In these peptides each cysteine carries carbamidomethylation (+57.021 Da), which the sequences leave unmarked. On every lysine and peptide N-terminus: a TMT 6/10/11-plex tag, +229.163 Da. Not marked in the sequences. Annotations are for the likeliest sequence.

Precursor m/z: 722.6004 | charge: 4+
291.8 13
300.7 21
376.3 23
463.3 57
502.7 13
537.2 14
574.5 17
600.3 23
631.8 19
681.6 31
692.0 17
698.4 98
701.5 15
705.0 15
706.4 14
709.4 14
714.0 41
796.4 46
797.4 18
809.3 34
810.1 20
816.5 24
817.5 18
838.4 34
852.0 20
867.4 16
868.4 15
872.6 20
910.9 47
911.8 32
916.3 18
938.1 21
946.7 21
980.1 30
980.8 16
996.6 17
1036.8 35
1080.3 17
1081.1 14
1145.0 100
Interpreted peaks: [(376.3, "y1"), (463.3, "y2"), (600.3, "y3"), (300.7, "y3++"), (816.5, "y5"), (946.7, "y13++"), (698.4, "y15+++"), (537.2, "b3"), (796.4, "b6"), (867.4, "b7"), (996.6, "b8"), (852.0, "b13++"), (916.3, "b14++"), (980.1, "b15++"), (1036.8, "b16++"), (1080.3, "b17++"), (809.3, "b19+++"), (838.4, "b20+++ or y19+++"), (797.4, "b6 isotope")]
Possible peptides: {"GSYGSDAEEEEYRQQLSEHSK": "confident"}
Modified residues: only the fixed ones
Matched intensity: 52%
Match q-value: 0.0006
From protein: Tight junction protein 2 (TJP2, Q9UDY2)
Protein positions: 1155-1175
Neutral mass: 2886.372 Da
Stretches of unproven order: G1-Y3, G4-D6, E9-R13

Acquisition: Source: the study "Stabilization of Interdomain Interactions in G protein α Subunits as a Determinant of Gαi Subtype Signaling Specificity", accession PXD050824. Sample: Homo sapiens. Peptides were produced with trypsin as the protease. MS2 spectra: CID, acquired on Orbitrap Fusion. Fragments were measured at unit resolution, so match them within 0.5 m/z.